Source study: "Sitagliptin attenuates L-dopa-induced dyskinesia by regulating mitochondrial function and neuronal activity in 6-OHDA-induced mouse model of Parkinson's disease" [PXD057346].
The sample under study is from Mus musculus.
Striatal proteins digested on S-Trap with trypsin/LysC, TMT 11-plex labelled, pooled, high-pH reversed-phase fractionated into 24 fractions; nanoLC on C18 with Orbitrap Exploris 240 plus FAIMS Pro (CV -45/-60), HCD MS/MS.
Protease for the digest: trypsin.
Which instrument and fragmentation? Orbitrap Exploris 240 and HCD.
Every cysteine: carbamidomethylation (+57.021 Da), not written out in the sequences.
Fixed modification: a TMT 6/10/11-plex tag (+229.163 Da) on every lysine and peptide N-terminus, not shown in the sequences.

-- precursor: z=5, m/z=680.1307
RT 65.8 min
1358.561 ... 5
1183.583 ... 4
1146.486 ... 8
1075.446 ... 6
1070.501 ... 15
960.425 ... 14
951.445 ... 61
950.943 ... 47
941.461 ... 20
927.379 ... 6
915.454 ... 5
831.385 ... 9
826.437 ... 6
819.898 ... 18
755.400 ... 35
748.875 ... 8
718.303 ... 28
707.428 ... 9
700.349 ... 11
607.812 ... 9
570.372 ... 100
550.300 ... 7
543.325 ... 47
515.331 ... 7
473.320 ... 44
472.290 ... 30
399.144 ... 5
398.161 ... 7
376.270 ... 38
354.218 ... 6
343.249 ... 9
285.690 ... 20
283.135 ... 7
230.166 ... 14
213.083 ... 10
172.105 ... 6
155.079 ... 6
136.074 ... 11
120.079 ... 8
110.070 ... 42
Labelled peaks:
376.270  y1 +K
473.320  y2 +P
570.372  y3 +P
285.690  y3++
707.428  y4 +H
354.218  y4++
550.300  y7++ +TYQ
607.812  y8++ +D
700.349  y10++ +GQ
748.875  y11++ +P
343.249  b1 +L
472.290  b2 +E
543.325  b3 +A
755.400  b5 +PD
826.437  b6 +A
941.461  b7 +D
1070.501  b8 +E
1183.583  b9 +L
819.898  b13++
950.943  b15++ +FD
515.331  a3
155.079  internal-PG
213.083  internal-PD
283.135  internal-PGQ
398.161  internal-DPGQ
399.144  internal-PDAD
718.303  internal-PRSDFD
110.070  Imm-H
120.079  Imm-F
136.074  Imm-Y
230.166  cleaved tag
951.445  b15++ isotope
Possible identities: {"LEAPDADELPRSDFDPGQDTYQHPPK": "99%"}
PTMs: only the fixed ones
Elemental formula: C144[13C]8H228N36[15N]2O50
Precursor error: -14.8 ppm
Backbone bonds with an ion: 17 of 25
Organism: Mus musculus
Order not shown by the fragments: P4-D5, P10-D13, F14-D15, G17-Q18, T20-Q22